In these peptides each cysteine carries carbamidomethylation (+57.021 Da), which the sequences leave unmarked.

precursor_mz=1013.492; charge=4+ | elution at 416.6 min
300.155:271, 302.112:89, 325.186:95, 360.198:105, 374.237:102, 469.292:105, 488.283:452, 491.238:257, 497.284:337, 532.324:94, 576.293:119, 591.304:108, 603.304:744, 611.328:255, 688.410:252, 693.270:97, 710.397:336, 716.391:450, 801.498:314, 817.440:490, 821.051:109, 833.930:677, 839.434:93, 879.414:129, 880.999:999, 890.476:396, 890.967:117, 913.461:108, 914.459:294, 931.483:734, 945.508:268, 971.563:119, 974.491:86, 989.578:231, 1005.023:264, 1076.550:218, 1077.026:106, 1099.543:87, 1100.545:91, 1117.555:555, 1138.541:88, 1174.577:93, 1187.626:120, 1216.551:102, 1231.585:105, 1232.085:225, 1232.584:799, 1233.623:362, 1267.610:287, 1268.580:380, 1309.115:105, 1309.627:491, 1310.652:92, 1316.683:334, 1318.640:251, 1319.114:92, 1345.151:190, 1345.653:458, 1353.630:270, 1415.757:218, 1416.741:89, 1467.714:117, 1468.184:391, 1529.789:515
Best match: GVPALHLISTPFPDAWHTYEDDATALDWNTIDNLNK
Confidence: 0.90
Elemental formula: C184H268N46O58; Theoretical neutral mass: 4049.9436 Da; Share of listed intensity explained: 47%; Bond coverage: 16 of 35; Protein match: Glutaminyl-peptide cyclotransferase (TRIADDRAFT_20276, B3RJS8); Location: 252-287; Observed mass: 4049.939 Da; Residues the ladder does not order: G1-A4, L5-L7, S9-T10, P11-D21, T24-A25, L34-K36
Matched peaks:
y10: 1232.584
y5: 603.304
y8: 931.483
y9: 1117.555
y7: 817.440
y11: 1345.653
y4: 488.283
y6: 716.391
b8: 801.498
y8-17: 914.459
b23^2: 1267.610
ALD internal: 300.155
b25^2: 1353.630
b7: 688.410
b10: 989.578
b22^2: 1232.085
b10-18: 971.563
b27^2: 1467.714
y8-18: 913.461
b24-18^2: 1309.115
y3: 374.237
b4: 325.186
PALHL internal: 532.324
b21^2: 1174.577
y9-17: 1100.545
DW internal: 302.112
y9-18: 1099.543

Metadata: Sample source (organism): Trichoplax sp. H2. Experimental condition: material: whole animals. The proteins were cleaved with trypsin. Fragment spectra were generated by HCD and measured on Q Exactive.